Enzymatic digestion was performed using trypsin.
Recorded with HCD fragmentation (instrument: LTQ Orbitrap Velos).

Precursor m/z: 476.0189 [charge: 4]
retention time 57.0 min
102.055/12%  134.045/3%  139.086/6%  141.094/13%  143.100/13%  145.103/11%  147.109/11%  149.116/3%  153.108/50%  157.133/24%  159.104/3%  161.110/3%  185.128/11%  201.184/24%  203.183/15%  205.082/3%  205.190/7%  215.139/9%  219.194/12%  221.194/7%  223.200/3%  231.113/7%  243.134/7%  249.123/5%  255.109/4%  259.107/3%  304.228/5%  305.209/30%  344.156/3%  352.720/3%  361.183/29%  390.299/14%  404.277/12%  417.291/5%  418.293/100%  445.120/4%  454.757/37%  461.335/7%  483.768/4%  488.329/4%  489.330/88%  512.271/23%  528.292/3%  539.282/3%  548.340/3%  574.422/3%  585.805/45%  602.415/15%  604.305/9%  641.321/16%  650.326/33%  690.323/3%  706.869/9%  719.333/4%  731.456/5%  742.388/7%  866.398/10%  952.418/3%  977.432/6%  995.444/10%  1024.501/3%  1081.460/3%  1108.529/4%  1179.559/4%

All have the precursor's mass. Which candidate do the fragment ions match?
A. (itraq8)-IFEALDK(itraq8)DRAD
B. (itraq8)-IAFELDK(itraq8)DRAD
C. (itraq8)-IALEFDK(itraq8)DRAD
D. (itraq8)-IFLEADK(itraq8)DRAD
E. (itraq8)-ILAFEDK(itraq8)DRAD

C.

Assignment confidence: 99%
Matched peaks: y1+ 134.045 | y2+ 205.082 | y3+ 361.183 | y5++ 454.757 | y6++ 512.271 | y7++ 585.805 | y8++ 650.326 | y9++ 706.869 | y10++ 742.388 | b1+ 418.293 | b2+ 489.330 | b3+ 602.415 | b4+ 731.456 | y3-NH3+ 344.156 | y8-H2O++ 641.321 | a1+ 390.299 | a2+ 461.335 | a3+ 574.422 | internal AL-CO 157.133 | internal AL 185.128 | internal LE-CO 215.139 | internal LE 243.134 | internal DK(itraq8) 548.340 | imm E 102.055 | cleaved tag 305.209